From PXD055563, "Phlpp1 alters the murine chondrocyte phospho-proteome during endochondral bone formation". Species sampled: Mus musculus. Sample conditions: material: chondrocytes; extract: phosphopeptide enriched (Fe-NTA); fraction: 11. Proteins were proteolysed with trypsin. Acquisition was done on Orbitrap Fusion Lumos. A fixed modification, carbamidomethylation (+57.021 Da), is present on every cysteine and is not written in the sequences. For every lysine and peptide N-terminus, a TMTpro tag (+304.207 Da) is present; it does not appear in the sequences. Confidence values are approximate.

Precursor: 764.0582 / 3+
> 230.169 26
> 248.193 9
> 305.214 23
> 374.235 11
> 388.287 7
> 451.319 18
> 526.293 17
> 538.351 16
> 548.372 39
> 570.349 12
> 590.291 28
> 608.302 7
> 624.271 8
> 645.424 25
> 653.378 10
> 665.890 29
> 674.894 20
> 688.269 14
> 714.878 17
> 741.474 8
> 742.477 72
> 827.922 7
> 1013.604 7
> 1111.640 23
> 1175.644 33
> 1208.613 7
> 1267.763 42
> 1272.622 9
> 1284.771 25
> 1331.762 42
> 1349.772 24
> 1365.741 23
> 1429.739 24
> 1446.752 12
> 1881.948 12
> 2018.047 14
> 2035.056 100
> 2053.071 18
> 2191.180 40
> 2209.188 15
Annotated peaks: y1 451.319; y2 538.351; y3 653.378; b5++ 570.349; b10-H3PO4++ 827.922; cleaved tag 305.214
Candidate peptides:
  KSLSDSES[Phospho]DDSK	70%
  KSLSDS[Phospho]ESDDSK	20%
Species: Mus musculus | Neutral mass: 2289.153 Da